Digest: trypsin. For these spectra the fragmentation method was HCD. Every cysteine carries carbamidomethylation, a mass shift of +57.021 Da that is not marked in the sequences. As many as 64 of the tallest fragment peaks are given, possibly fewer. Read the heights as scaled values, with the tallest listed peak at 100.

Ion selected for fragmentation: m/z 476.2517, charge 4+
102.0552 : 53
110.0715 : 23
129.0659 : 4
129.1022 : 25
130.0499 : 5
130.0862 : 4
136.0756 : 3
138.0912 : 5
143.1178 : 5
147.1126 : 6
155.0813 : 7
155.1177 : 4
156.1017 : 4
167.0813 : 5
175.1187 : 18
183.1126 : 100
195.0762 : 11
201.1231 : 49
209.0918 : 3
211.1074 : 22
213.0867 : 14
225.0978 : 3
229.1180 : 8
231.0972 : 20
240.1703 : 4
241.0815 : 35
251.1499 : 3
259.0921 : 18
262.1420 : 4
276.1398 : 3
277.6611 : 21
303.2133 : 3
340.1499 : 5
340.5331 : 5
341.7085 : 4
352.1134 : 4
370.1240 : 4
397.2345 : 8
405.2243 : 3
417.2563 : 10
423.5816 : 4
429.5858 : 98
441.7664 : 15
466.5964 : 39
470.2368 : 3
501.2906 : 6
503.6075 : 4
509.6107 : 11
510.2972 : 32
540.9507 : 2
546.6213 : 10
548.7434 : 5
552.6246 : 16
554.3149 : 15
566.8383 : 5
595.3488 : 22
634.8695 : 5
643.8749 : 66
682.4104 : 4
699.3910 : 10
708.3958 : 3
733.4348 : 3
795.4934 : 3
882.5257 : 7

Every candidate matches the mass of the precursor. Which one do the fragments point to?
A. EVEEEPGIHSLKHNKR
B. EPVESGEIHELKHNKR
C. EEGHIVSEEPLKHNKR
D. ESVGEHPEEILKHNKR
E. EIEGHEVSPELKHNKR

A
Compare the matched b and y ions: 19 for A, 8 for B, 9 for C, 8 for D and 8 for E.

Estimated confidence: 0.99
Peak assignments: 175.1187 is y1 | 303.2133 is y2 | 417.2563 is y3 | 554.3149 is y4 | 277.6611 is y4^2 | 682.4104 is y5 | 341.7085 is y5^2 | 795.4934 is y6 | 882.5257 is y7 | 441.7664 is y7^2 | 510.2972 is y8^2 | 340.5331 is y8^3 | 566.8383 is y9^2 | 595.3488 is y10^2 | 397.2345 is y10^3 | 643.8749 is y11^2 | 429.5858 is y11^3 | 708.3958 is y12^2 | 229.1180 is b2 | 501.2906 is y8-H2O^2 | 634.8695 is y11-H2O^2 | 699.3910 is y12-H2O^2 | 211.1074 is b2-H2O | 340.1499 is b3-H2O | 102.0552 is a1 | 201.1231 is a2 | 155.0813 is internal PG | 225.0978 is internal HS | 231.0972 is internal EE-CO | 241.0815 is internal EE-H2O | 251.1499 is internal IH | 259.0921 is internal EE | 405.2243 is internal PGIH | 110.0715 is immonium H